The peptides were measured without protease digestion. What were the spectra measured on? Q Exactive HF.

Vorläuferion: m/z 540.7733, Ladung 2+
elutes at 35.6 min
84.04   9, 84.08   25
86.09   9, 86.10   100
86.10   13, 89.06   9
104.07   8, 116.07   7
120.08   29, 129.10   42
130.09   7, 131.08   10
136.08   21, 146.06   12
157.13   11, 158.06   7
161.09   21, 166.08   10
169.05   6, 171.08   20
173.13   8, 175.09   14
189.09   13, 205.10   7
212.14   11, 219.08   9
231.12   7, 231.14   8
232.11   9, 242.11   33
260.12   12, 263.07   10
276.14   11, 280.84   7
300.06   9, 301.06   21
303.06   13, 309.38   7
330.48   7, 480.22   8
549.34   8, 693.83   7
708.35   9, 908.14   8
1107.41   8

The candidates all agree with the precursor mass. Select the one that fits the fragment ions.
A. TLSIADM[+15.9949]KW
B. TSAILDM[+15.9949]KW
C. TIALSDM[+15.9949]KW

B

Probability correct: 0.99
Ion assignments: 84.08 imm K-NH3 | 86.10 imm L/I | 161.09 a2 | 171.08 b2-H2O | 189.09 b2 | 205.10 y1 | 242.11 b3-H2O | 260.12 b3 | 480.22 y3 | 708.35 y5